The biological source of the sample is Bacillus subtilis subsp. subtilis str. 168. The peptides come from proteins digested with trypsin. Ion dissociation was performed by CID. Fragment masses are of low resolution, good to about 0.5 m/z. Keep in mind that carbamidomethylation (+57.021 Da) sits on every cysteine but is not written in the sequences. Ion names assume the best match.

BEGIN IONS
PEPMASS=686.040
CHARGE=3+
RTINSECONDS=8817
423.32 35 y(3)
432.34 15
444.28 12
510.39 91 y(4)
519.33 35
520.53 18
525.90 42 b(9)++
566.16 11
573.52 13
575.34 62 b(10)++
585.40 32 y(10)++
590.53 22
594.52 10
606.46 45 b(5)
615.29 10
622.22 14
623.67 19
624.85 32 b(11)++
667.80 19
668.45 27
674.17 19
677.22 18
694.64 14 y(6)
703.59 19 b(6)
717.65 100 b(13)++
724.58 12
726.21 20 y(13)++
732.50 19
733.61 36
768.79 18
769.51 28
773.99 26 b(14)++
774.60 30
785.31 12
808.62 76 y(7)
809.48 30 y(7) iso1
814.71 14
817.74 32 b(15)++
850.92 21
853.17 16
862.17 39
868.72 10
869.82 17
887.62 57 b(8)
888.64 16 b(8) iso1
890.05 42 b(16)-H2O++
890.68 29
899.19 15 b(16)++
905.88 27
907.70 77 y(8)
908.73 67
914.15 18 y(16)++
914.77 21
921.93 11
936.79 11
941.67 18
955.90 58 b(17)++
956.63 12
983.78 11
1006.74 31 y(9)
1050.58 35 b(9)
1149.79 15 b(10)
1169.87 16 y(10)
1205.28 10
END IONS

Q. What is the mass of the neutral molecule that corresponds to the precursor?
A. Evaluating 3 × (m/z − 1.00728) gives 2055.098 Da.

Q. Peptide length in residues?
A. Residues: 18.

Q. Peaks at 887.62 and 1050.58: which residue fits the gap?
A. Taking the difference yields 162.96, in agreement with tyrosine (Y), residue mass 163.06.

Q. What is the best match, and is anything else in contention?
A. TQFTQPALYVVNALSYLK (0.99)

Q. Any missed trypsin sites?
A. Missed sites: 0.

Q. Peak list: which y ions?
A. y3, y4, y6, y7, y8, y9, y10, y13 and y16.

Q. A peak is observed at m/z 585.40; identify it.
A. m/z 585.40: y(10)++, the last 10 residues (YVVNALSYLK), charge 2+.